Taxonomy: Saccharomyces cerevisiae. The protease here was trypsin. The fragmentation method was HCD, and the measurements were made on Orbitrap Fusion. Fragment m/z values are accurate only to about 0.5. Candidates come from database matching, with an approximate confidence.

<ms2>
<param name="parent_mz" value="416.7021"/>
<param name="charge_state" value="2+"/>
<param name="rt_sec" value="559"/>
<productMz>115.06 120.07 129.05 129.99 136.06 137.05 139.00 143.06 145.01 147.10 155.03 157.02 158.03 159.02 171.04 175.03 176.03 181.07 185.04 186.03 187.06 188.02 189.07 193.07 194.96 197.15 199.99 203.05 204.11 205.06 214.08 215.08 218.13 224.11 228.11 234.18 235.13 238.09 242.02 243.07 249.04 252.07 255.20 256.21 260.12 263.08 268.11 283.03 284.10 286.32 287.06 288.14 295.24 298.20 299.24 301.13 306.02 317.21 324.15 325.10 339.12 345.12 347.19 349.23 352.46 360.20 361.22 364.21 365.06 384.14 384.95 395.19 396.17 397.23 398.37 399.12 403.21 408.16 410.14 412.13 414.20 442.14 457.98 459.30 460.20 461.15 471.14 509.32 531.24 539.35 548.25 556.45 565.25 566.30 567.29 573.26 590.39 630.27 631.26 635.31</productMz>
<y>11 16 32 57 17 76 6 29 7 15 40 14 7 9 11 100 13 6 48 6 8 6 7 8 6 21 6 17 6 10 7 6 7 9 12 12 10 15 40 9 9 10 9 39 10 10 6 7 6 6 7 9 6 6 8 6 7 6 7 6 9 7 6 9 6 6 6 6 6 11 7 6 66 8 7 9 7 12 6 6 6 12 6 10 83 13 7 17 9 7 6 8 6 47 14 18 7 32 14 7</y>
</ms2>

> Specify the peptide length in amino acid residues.
8 amino acid residues.

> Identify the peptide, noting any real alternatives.
DSGIGM[Oxidation]TK[Label:13C(6)15N(2)]
Probability: 99%
Also possible: none

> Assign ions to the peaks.
175.03: a2, 460.20: y4, 137.05: y1-H2O, 185.04: b2-H2O, 242.02: b3-H2O, 155.03: y1, 256.21: y2, 630.27: y6, 573.26: y5, 203.05: b2, 238.09: y2-H2O, 631.26: y6 M+1, 461.15: y4 M+1, 442.14: y4-H2O, 260.12: b3, 403.21: y3, 412.13: b5-H2O

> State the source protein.
ATP-dependent molecular chaperone HSC82 (HSC82, P15108), residues 79 to 86 (other genes whose proteins hold it: 1).

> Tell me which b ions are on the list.
b2 and b3.